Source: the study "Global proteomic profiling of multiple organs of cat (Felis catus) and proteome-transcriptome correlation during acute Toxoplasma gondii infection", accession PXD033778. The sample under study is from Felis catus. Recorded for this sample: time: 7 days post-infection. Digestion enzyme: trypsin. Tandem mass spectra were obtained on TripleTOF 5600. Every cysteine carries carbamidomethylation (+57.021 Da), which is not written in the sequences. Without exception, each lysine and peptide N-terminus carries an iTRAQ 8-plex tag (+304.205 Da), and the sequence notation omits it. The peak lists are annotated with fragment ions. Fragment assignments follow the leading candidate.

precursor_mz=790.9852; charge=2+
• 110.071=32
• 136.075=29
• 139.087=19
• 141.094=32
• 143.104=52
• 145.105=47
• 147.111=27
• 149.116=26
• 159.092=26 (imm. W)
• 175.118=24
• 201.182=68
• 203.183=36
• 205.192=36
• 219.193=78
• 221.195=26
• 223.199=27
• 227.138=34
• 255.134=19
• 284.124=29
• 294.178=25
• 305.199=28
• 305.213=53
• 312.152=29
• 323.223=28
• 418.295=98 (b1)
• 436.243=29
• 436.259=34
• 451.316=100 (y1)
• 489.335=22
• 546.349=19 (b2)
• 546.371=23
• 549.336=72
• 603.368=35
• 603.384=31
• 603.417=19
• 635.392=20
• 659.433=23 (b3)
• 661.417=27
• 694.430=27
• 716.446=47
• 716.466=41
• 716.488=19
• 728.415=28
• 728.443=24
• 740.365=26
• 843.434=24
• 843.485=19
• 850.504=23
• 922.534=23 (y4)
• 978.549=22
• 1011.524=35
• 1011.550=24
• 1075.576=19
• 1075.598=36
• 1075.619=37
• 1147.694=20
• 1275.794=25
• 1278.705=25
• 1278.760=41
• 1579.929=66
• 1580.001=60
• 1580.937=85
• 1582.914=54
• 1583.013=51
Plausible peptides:
* IQIWERK	possible, 60%